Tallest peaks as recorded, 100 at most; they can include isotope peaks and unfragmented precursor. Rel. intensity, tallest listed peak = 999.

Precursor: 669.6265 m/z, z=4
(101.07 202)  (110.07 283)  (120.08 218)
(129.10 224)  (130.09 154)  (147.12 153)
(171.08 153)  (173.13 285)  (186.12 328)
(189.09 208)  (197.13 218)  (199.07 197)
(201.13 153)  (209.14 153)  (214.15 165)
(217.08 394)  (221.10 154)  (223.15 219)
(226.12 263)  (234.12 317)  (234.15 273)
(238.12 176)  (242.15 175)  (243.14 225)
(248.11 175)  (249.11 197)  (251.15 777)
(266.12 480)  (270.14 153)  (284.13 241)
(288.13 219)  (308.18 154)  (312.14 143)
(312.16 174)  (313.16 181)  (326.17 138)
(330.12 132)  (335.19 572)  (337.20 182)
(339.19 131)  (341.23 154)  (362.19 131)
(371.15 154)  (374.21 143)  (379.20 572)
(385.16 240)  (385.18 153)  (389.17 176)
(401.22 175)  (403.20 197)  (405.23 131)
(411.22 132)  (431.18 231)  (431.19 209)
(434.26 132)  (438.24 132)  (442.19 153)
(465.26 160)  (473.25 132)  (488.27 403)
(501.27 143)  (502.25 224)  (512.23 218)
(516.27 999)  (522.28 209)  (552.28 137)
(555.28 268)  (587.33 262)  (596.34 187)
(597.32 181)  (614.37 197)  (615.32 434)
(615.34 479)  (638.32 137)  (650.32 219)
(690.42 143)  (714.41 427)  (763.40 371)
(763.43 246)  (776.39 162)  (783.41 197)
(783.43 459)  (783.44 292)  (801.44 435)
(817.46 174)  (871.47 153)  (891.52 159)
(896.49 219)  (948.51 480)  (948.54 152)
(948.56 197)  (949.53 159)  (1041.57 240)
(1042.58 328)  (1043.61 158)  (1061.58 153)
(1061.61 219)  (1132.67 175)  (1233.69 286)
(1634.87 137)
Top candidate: LHQHVVSLQISEATALGKLESVTSK
Estimated confidence: confident
Also possible: none in contention
Formula: C117H199N33O38
Calculated monoisotopic mass: 2674.4654 Da
Error: +4.3 ppm
Explained intensity: 40%
Cleavages seen: 16 of 24
Organism: Mus musculus
Neutral mass: 2674.477 Da
Assigned peaks: 110.07 [H immonium], 129.10 [y1-H2O+], 130.09 [y1-NH3+], 147.12 [y1+], 251.15 [b2+], 308.18 [b5++], 335.19 [y3+], 379.20 [b3+], 401.22 [b7++], 434.26 [y4+], 488.27 [a4+], 502.25 [int HQHV], 516.27 [b4+], 597.32 [b5-H2O+], 615.34 [b5+], 714.41 [b6+], 763.40 [b14-H2O++], 763.43 [y7+], 783.43 [b7-H2O+], 801.44 [b7+], 817.46 [y16++], 891.52 [y8+], 948.51 [b18-NH3++], 948.54 [y9+], 1042.58 [b9+], 1043.61 [y10-H2O+], 1061.61 [y10+], 1132.67 [y11+], 1233.69 [y12+]

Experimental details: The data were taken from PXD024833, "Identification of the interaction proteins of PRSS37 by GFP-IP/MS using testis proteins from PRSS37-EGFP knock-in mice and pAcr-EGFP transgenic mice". Biological source: Mus musculus. Recorded for this sample: material: testis; genotype: PRSS37-EGFP knock-in heterozygous; extract: anti-GFP immunoprecipitation. Protein digestion was performed with trypsin. Spectra were acquired on TripleTOF 5600.